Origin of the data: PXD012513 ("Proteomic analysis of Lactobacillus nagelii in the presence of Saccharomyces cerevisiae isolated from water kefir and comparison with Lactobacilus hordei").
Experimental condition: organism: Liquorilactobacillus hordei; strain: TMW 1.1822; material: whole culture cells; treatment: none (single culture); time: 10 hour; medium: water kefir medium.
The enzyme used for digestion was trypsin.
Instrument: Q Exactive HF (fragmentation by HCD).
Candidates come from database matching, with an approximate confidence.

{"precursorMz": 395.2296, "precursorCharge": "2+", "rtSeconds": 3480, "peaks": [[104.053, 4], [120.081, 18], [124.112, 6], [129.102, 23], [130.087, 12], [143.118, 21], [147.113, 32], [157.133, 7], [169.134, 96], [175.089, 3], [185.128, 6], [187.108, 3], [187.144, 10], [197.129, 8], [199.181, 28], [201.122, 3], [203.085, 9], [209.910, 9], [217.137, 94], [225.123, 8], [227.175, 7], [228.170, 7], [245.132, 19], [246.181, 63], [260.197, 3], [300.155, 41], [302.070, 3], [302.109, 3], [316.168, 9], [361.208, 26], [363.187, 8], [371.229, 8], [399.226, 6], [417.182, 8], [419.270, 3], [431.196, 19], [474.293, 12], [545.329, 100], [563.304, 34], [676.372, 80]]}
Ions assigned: y1 = 147.113, y2 = 246.181, y3 = 361.208, y4 = 474.293, y5 = 545.329, y6 = 676.372, b2 = 245.132, b3 = 316.168, y1-H2O = 129.102, y1-NH3 = 130.087, y2-H2O = 228.170, a2 = 217.137, int. AI-CO = 157.133, int. MA-CO = 175.089, int. AI = 185.128, int. MA = 203.085, int. AID = 300.155, int. AIDV = 399.226, int. MAID = 431.196, immonium M = 104.053
Potential peptides:
* IMAIDVK - 0.99
Modifications: none; Molecular formula: C35H64N8O10S; Precursor error: -2.5 ppm; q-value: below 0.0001; Protein: Short-chain dehydrogenase (BSQ49_10045, A0A3Q8CAG1); Species: Liquorilactobacillus hordei; Neutral mass: 788.445 Da; Stretches of unproven order: none